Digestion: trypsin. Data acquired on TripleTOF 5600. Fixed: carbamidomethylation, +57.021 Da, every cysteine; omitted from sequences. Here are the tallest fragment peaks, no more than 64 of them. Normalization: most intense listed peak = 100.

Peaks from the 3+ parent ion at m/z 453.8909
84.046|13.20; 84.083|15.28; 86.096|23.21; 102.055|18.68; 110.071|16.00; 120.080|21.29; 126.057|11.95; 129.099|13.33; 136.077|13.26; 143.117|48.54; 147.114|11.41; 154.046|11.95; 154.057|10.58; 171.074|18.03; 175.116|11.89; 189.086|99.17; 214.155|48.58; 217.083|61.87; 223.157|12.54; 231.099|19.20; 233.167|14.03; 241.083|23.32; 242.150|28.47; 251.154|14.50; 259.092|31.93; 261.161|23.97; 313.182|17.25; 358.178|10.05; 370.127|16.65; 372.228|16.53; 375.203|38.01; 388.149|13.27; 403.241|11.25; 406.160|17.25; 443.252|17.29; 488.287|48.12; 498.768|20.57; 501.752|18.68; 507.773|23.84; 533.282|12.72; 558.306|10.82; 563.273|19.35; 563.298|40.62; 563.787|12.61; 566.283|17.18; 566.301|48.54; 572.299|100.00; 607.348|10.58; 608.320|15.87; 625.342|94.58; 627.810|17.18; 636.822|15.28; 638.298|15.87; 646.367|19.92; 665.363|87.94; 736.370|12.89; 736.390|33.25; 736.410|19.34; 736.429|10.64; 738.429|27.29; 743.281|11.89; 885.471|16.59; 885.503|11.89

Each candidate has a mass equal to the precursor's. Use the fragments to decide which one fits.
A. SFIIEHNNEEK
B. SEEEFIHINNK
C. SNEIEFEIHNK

Select B (SEEEFIHINNK). b and y ions matched to peaks: 3 for A, 12 for B and 3 for C.

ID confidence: very strong, 99%
Interpreted peaks: imm E-H2O = 84.046, imm K-NH3 = 84.083, imm L/I = 86.096, imm E = 102.055, imm H = 110.071, imm F = 120.080, y1 = 147.114, a2 = 189.086, b2 = 217.083, int. IH-CO = 223.157, int. EE-CO = 231.099, int. EE-H2O = 241.083, int. IH = 251.154, int. EE = 259.092, y2 = 261.161, y5++ = 313.182, y3-NH3 = 358.178, y3 = 375.203, y7++ = 443.252, y4 = 488.287, y8-H2O++ = 498.768, y8++ = 507.773, y9-H2O++ = 563.298, y9-NH3++ = 563.787, y9++ = 572.299, y5-NH3 = 608.320, y5 = 625.342, y10-H2O++ = 627.810, y10++ = 636.822, y6 = 738.429, y7 = 885.503